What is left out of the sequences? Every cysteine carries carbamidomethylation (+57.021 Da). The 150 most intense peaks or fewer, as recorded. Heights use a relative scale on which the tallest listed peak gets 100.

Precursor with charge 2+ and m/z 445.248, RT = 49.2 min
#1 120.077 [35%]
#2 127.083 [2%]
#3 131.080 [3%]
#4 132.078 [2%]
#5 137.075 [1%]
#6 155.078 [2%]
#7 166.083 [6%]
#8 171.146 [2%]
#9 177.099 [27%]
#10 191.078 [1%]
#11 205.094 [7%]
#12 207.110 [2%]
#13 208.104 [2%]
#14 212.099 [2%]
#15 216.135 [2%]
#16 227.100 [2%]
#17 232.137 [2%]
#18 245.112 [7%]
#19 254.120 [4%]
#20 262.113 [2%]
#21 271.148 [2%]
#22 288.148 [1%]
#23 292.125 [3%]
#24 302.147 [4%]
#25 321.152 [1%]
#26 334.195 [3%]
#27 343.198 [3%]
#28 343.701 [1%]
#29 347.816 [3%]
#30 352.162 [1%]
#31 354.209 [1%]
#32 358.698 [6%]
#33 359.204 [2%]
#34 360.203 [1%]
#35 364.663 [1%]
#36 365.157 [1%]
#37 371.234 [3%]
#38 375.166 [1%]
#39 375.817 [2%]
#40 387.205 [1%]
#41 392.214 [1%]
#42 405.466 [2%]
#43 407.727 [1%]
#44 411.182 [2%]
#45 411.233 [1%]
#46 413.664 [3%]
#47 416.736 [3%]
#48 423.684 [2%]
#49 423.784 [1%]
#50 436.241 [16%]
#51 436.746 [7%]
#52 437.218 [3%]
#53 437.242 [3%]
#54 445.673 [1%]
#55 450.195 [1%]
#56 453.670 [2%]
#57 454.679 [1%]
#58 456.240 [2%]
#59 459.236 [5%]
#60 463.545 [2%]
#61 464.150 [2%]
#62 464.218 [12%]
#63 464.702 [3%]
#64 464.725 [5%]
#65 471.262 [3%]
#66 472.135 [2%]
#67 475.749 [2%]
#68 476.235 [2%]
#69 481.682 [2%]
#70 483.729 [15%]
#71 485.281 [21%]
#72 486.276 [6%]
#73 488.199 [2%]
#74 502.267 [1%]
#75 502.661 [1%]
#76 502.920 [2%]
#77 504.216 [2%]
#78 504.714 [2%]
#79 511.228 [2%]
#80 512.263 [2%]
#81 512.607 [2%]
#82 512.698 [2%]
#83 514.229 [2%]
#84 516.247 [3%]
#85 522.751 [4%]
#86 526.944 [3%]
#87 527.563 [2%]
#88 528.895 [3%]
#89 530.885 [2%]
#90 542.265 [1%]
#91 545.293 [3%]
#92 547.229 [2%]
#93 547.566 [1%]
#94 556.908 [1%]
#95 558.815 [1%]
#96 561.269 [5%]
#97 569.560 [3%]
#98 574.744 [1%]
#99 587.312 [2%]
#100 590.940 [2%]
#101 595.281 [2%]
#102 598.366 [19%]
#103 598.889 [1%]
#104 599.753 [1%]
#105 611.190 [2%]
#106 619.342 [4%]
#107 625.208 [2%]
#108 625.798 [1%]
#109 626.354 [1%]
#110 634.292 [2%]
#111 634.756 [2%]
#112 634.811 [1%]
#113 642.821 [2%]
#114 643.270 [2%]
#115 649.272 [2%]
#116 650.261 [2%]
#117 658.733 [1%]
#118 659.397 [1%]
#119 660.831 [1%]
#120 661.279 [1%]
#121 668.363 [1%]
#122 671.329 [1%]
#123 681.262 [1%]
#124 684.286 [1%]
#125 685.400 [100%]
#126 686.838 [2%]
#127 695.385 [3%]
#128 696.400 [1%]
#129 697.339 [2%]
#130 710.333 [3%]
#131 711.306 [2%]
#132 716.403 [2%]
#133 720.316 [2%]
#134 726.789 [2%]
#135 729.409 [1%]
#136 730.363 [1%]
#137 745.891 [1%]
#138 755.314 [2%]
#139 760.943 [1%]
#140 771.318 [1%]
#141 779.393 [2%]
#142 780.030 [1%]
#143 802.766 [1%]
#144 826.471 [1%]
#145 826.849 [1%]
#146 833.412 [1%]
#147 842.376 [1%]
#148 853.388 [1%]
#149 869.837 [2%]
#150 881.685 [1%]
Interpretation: GFSLNRPV (confidence 90%)
Mods: none | Molecular formula: C40H64N12O11 | Calculated mass: 888.4818 Da | Bond coverage: 5 of 7 | Precursor neutral mass: 888.481 Da
Interpreted peaks:
| m/z | ion |
|---|---|
| 685.40 | y6 |
| 120.08 | immonium F |
| 177.10 | a2 |
| 485.28 | y4 |
| 598.37 | y5 |
| 436.24 | prec-H2O(2+) |
| 436.75 | prec-H2O(2+)+i |
| 205.09 | b2 |
| 371.23 | y3 |
| 471.26 | int. SLNR |
| 343.20 | y6(2+) |
| 292.13 | b3 |
| 416.74 | y7(2+) |
| 334.20 | y6-H2O(2+) |
| 271.15 | int. NR |
| 343.70 | y6(2+)+i |
| 354.21 | y3-NH3 |
| 407.73 | y7-H2O(2+) |
| 668.36 | y6-NH3 |
| 387.21 | b4-H2O |

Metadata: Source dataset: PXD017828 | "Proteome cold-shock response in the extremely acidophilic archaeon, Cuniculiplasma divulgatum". The material is from Cuniculiplasma divulgatum. Enzyme: trypsin.